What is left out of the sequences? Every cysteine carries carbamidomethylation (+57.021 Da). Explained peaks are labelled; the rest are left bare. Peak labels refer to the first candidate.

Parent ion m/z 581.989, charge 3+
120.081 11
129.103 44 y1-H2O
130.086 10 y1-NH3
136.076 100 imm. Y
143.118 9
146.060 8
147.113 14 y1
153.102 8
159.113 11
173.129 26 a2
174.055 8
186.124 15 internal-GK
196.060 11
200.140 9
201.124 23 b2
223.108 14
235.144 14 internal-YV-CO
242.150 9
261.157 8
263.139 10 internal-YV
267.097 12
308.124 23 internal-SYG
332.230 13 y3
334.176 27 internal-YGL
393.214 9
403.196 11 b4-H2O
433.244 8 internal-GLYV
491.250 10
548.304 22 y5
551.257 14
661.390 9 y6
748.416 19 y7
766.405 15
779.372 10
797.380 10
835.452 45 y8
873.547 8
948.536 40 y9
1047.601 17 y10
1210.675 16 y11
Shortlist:
1. LSYGLYVISSISEGKK (99%)
Bond coverage: 10 of 15 | Precursor neutral mass: 1742.945 Da

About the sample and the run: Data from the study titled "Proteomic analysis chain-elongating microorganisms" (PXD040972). Sample conditions: organism: Clostridium kluyveri-dominated enrichment culture; material: cell pellet; medium: mineral medium. Enzymatic digestion was performed using trypsin. For these measurements the instrument was Q Exactive and fragmentation was done by HCD.